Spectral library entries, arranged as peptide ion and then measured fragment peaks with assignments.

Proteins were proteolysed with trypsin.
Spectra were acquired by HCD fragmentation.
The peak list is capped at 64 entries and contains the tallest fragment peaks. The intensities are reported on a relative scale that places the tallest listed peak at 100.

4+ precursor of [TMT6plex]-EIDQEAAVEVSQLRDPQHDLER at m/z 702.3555
110.070 13 immonium H
115.086 4
143.117 10 int(AV-CO)
171.111 5 int(AV)
175.118 30 y1
201.122 11 int(ID-CO)
216.097 7 int(SQ)
229.117 13 int(ID)
230.169 5 whole tag
241.080 9
253.091 4 int(HD)
258.107 5 int(QE)
294.164 6
300.154 5 int(AVE)
335.167 4 y5²⁺
356.107 4
358.192 11
359.210 18 b1
417.243 33 y3
422.714 31
447.722 8 y7²⁺
458.232 9
472.294 25 b2
532.269 10 y4
583.284 4 y9²⁺
587.320 86 b3
600.305 7
604.346 24
639.827 6 y10²⁺
653.307 4
669.326 12 y5
687.383 9 a4
699.374 10
715.377 71 b4
738.856 6 y12-NH3²⁺
747.371 38 y12²⁺
756.428 4
788.390 5 y13-NH3²⁺
796.904 45 y13²⁺
816.425 12 a5
827.391 5 b5-NH3
828.414 19
844.418 62 b5
852.419 11 y14-H2O²⁺
861.425 62 y14²⁺
877.408 6 y7-NH3
894.435 100 y7
910.958 41 y15²⁺
915.455 33 b6
927.481 15
946.477 33 y16²⁺
956.987 7 b15²⁺
981.996 17 y17²⁺
986.491 33 b7
998.518 13
1009.463 7 y8
1046.517 5 y18²⁺
1069.555 7
1077.497 4
1176.564 5
1261.620 5 y10-NH3
1305.608 7
1476.714 4 y12-NH3
1547.733 4
Certainty: almost certain, 99%

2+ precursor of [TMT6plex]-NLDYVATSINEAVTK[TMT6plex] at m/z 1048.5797
110.071 3
120.080 4
136.075 3 immonium Y
173.149 6
175.155 6
186.152 3
188.158 4
226.951 4
230.169 73 whole tag
242.112 3
244.091 4 int(NE)
247.196 3
248.179 6
273.211 3
316.217 7 a1
344.211 33 b1
376.273 43 y1
429.300 11 a2
457.294 12 b2
474.323 4
477.292 3
477.320 39 y2
500.336 5
555.293 6 b3-NH3
572.320 100 b3
576.388 16 y3
586.408 10
647.424 17 y4
684.418 5
707.386 11 a4
725.372 3
735.382 54 b4
758.455 3 y5-H2O
776.467 7 y5
797.501 3
798.508 5
806.456 10 a5
834.450 41 b5
888.464 3 b6-NH3
890.510 13 y6
896.570 4
905.486 22 b6
917.446 3
962.510 3
988.525 6 b7-H2O
995.637 3
1003.591 4 y7
1006.532 11 b7
1027.064 3
1040.570 8
1057.542 3
1075.554 10 b8-H2O
1090.623 10 y8
1093.565 10 b8
1188.632 4 b9-H2O
1189.638 5 b9-H2O+i
1191.673 8 y9
1262.710 11 y10
1320.686 4 b10
1361.778 6 y11
1520.771 3 b12
1524.844 6 y12
1619.834 4 b13
1941.040 3
Certainty: almost certain, 99%

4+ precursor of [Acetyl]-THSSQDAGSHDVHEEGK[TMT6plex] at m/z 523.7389
110.070 100 immonium H
120.080 3
144.076 11
158.091 4
172.070 33
175.118 16
186.122 4
212.102 5
214.117 5
216.097 4 int(SQ)
217.132 6
225.097 8 int(HS)
226.117 5
230.169 14 whole tag
237.133 3 int(VH)
239.113 3
253.092 8 int(HD)
253.128 4 a2
254.112 5
260.143 5
263.112 7 b2-H2O
271.139 17
281.123 9 b2
335.200 3
340.123 4 int(SHD)
340.160 4 a3
352.159 4 int(HDV)
368.154 8 b3
373.181 3
376.273 7 y1
390.207 3
397.144 7 int(GSHD)
414.722 6 y5²⁺
433.295 27 y2
437.175 5 b4-H2O
461.244 7
468.181 5
472.213 4
496.212 3
506.253 6
506.339 8
514.785 3
544.325 5 y3-H2O
555.212 5
562.290 20
562.336 24 y3
563.294 22
583.226 3 b11²⁺
661.359 7
662.361 10
673.366 5 y4-H2O
691.377 21 y4
698.269 9 b6
758.381 5
759.376 8
775.400 17
776.403 50
802.368 3
828.435 14 y5
875.473 4
927.502 4 y6
942.475 9
949.436 4
1042.527 3 y7
Certainty: almost certain, 99%

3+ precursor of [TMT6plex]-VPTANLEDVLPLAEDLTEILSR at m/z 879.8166
120.080 10
150.749 4
155.080 17
175.118 12 y1
183.148 28 int(LP-CO)
186.086 7 int(AN)
187.106 4
200.138 6 int(NL-CO)
211.143 19 int(LP)
226.153 6
228.133 6 int(NL)
230.169 26 whole tag
243.132 6 int(LE)
245.075 5 int(ED)
254.148 14
262.149 8 y2
282.179 10 int(PLA)
290.684 12
301.242 10 a1
329.236 39 b1
331.215 8
337.185 20
355.195 5
356.711 7
358.158 10 int(LED)
365.216 6
375.232 7 y3
376.273 12
402.288 5
411.221 5 int(PLAE)
413.253 15
430.283 31
488.316 13 y4
490.315 18
509.324 7 b3-H2O
526.247 10 int(PLAED)
527.335 26 b3
598.372 31 b4
603.398 10
617.356 5 y5
674.434 8
684.417 4 a5
695.424 24
712.413 100 b5
718.403 14 y6
741.335 15
766.496 7
788.476 7
794.491 43
825.496 18 b6
831.486 30 y7
869.419 4
946.512 19 y8
954.540 8 b7
1015.599 5
1069.564 83 b8
1075.553 19 y9
1146.591 33 y10
1168.633 21 b9
1259.674 16 y11
1281.713 9 b10
1338.715 6 y12-H2O
1356.725 98 y12
1469.808 7 y13
Certainty: almost certain, 99%